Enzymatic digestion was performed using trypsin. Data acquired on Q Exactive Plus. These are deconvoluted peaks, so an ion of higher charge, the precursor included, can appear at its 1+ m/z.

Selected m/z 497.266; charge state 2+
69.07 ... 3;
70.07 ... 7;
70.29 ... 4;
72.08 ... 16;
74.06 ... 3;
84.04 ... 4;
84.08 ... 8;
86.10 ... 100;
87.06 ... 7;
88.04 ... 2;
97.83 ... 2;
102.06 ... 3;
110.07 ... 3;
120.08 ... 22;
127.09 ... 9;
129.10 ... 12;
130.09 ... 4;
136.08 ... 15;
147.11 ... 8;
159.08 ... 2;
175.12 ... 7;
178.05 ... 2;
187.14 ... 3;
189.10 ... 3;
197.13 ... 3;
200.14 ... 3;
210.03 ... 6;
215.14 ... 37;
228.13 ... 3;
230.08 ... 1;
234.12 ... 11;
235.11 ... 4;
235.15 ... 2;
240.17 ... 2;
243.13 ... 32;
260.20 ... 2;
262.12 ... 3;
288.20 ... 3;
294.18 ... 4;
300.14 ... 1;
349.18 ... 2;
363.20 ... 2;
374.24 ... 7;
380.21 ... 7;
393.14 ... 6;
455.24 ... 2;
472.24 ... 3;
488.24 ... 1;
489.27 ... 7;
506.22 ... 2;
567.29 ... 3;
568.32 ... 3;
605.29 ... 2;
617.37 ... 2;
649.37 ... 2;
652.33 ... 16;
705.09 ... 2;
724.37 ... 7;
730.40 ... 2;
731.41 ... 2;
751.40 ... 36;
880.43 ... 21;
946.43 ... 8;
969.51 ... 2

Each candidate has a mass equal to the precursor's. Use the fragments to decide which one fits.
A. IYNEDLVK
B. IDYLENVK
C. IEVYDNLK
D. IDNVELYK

IEVYDNLK (C). The matched b and y ions number 2 for A, 3 for B, 8 for C and 2 for D.

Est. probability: 0.99
Annotation: 147.11 = y1 | 260.20 = y2 | 374.24 = y3 | 489.27 = y4 | 652.33 = y5 | 751.40 = y6 | 880.43 = y7 | 243.13 = b2 | 129.10 = y1-H2O | 130.09 = y1-NH3 | 472.24 = y4-NH3 | 215.14 = a2 | 200.14 = int. NL-CO | 228.13 = int. NL | 230.08 = int. DN | 393.14 = int. YDN | 506.22 = int. YDNL | 72.08 = imm(V) | 84.04 = imm(E-H2O) | 84.08 = imm(K-NH3) | 86.10 = imm(L/I) | 87.06 = imm(N) | 88.04 = imm(D) | 102.06 = imm(E) | 136.08 = imm(Y)